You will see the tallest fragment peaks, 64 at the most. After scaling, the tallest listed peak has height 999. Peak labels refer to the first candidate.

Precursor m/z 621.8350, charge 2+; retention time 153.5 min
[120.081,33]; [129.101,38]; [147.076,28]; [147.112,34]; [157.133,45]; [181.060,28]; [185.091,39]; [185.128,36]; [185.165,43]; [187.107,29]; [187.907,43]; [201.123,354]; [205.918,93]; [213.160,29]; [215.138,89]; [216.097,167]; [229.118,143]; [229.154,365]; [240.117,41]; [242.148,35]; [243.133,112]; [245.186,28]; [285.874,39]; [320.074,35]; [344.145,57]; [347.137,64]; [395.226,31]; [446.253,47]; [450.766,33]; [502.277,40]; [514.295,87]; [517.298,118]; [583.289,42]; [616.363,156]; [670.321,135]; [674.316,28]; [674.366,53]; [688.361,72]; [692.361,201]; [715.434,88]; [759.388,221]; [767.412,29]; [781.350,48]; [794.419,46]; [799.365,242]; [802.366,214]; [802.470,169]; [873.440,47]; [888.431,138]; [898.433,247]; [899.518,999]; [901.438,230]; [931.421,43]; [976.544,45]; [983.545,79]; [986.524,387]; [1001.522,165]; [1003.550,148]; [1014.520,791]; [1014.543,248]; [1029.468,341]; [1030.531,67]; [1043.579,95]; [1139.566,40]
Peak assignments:
129.101: y1-H2O
147.112: y1
201.123: a2
229.118: b2
344.145: b3
446.253: y4
517.298: y5
616.363: y6
715.434: y7
802.470: y8
899.518: y9
1014.543: y10
Candidate peptides:
1. DLDPSVVAGELK - almost certain
Modifications: none; Elemental formula: C54H91N13O20; Monoisotopic mass: 1241.6503 Da; Precursor error: +4.1 ppm; Backbone bonds with an ion: 8 of 11; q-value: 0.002; Observed mass: 1241.655 Da; Specificity: one end was not made by the enzyme

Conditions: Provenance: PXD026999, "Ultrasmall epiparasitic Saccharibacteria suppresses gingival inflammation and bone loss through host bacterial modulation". Sample origin: Schaalia odontolytica. Peptides were generated by digestion with trypsin. Instrument = Orbitrap Fusion.